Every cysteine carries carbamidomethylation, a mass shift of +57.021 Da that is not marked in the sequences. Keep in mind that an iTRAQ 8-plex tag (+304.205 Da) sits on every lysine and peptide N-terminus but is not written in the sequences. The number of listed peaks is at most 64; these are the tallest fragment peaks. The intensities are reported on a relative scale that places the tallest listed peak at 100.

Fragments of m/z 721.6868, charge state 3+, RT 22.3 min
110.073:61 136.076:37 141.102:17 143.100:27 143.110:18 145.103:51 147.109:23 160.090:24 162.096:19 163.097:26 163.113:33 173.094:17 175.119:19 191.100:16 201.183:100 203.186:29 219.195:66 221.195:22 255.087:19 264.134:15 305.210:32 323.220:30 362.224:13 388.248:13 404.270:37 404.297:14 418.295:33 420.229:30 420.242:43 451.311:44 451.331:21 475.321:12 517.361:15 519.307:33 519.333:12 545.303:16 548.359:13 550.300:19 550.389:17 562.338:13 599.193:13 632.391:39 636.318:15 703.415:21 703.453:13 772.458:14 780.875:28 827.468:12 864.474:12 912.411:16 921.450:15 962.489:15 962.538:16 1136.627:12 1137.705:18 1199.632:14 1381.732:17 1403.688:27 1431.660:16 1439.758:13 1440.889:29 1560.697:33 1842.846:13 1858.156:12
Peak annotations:
110.073,imm H
173.094,y(2)-H2O
191.100,y(2)
305.210,tag ion
420.242,b(1)
519.307,b(2)
550.300,b(7)^2
632.391,b(3)
636.318,b(9)^2
962.538,b(6)
1431.660,b(10)
1560.697,b(11)
Leading candidate: DVLACVHDGCEPTTLAT (99%)
Modified residues: only the fixed ones; Error: +4.4 ppm; Matched intensity: 22%; Cleavages seen: 9 of 16; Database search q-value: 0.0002; Observed mass: 2162.039 Da

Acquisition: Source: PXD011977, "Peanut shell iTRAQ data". The biological source of the sample is Arachis hypogaea. Cleaved with trypsin. The spectra were recorded on TripleTOF 5600.